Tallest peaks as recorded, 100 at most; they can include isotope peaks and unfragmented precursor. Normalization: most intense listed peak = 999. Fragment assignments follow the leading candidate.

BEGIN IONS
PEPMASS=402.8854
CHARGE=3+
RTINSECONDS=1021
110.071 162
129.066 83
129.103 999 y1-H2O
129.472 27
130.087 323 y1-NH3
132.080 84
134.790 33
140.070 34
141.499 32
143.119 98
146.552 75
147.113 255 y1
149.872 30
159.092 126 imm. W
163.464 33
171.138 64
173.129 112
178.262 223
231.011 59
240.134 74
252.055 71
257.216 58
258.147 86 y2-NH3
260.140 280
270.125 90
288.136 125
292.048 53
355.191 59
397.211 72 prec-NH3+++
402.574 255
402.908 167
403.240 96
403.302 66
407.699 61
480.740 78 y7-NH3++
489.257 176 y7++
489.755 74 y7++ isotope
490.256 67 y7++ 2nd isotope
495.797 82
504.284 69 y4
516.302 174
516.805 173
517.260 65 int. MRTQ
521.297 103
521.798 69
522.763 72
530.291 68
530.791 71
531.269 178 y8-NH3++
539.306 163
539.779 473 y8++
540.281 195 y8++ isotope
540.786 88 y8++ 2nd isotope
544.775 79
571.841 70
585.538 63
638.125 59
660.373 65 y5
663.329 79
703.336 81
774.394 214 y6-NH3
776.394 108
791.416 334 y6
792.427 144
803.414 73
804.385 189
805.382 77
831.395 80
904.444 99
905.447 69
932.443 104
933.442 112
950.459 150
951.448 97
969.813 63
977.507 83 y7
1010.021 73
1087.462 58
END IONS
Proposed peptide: KTWMRTQQK (0.99)
Modified residues: none
Precursor error: +0.4 ppm
Cleavages seen: 6 of 8
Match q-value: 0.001
From protein: FAD-linked sulfhydryl oxidase ALR (GFER, P55789)
Location: 78-86
Protein's organism: Homo sapiens
Neutral mass: 1205.634 Da
Order taken from the database: T6-Q8

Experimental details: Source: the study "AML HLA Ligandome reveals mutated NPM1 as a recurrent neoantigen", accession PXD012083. Species of origin: Homo sapiens. The samples were not digested with a protease. For these spectra the fragmentation method was HCD.